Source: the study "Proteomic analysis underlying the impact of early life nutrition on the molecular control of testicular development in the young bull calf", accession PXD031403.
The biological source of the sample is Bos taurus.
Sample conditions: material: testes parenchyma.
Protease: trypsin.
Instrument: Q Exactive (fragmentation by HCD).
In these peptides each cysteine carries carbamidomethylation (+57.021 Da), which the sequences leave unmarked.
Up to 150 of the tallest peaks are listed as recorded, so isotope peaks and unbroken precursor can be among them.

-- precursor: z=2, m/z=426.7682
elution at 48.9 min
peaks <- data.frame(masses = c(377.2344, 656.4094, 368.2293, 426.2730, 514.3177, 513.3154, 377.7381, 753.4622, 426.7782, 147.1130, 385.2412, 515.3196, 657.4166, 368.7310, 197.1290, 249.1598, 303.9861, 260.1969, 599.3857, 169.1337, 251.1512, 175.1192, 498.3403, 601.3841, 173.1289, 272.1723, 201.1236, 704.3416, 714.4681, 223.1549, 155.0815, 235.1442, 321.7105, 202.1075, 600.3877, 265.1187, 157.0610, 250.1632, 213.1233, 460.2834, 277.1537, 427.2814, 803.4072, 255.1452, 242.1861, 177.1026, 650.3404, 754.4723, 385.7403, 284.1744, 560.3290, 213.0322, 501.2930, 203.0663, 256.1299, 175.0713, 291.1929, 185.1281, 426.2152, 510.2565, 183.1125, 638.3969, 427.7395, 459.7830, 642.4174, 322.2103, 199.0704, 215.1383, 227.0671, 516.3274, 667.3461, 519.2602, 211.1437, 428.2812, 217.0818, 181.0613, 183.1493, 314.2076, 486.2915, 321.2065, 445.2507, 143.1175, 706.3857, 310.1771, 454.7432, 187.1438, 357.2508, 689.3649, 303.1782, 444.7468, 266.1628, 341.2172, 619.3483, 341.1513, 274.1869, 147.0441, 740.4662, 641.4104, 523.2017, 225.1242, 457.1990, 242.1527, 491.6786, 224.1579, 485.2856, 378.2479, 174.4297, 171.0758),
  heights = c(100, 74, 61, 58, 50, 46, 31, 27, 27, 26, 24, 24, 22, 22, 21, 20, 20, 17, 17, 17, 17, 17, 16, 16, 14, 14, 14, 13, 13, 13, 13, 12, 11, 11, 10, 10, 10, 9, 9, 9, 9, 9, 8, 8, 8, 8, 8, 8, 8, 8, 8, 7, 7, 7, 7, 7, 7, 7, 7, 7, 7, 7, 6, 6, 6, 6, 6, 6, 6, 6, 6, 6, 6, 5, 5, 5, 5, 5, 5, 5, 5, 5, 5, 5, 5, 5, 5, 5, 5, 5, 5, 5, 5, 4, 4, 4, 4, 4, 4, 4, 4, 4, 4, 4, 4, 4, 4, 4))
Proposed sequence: VPGTLLPR, probability 99%
Modified residues: none | Chemical formula: C39H69N11O10 | Calculated mass: 851.5229 Da | Precursor mass error: -1.2 ppm | Matched intensity: 35% | Backbone bonds with an ion: 6 of 7 | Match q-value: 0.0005 | Neutral mass: 851.522 Da
What each peak is: 377.2344 is y7 2+, 656.4094 is y6, 368.2293 is y3-NH3, 377.7381 is y7 2+ 13C, 753.4622 is y7, 657.4166 is y6 13C, 197.1290 is b2, 599.3857 is y5, 169.1337 is a2, 175.1192 is y1, 498.3403 is y4, 272.1723 is y2, 600.3877 is y5 13C, 255.1452 is y2-NH3, 754.4723 is y7 13C, 256.1299 is internal PGT, 291.1929 is y5-H2O 2+, 638.3969 is y6-H2O